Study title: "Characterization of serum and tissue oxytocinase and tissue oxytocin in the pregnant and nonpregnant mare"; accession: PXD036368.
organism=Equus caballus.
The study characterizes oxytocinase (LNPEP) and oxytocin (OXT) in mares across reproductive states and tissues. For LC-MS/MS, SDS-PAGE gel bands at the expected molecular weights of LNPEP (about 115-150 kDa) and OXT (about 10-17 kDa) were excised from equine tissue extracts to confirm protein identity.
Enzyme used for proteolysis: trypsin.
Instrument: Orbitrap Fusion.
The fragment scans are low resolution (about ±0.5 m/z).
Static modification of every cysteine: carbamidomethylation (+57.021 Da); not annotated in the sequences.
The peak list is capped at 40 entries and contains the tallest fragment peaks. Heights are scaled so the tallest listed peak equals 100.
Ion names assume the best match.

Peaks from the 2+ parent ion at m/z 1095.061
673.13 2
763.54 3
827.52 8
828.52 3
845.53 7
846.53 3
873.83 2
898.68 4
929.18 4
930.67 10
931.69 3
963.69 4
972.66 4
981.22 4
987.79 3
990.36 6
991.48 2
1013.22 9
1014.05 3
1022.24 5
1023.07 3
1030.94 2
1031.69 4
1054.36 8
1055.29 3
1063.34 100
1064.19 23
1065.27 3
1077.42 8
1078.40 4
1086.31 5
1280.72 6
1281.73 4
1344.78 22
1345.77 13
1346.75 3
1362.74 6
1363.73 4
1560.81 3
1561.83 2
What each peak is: y7 or b8-H2O = 827.52, b8 = 845.53, b8 M+1 = 846.53, y16^2+ = 930.67, b18-H2O^2+ = 1013.22, precursor-H2O^2+ = 1086.31, y11 = 1344.78, b12 = 1362.74, b12 M+1 = 1363.73, y13 = 1560.81, y13 M+1 = 1561.83
Peptide: LTDISVTDPEKYPHM[Oxidation]LSVK (0.99)
Mods: oxidation on M15; Elemental formula: C97H157N23O32S; Calculated monoisotopic mass: 2188.1086 Da; Matched intensity: 25%; Cleavages seen: 4 of 18; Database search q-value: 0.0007; Protein: U6 snRNA-associated Sm-like protein LSm2 (LSM2, F7BP16); Residues: 57-75; Residues whose order the peaks leave open: L1-D3, I4-V6, T7-D8, P9-Y12, P13-K19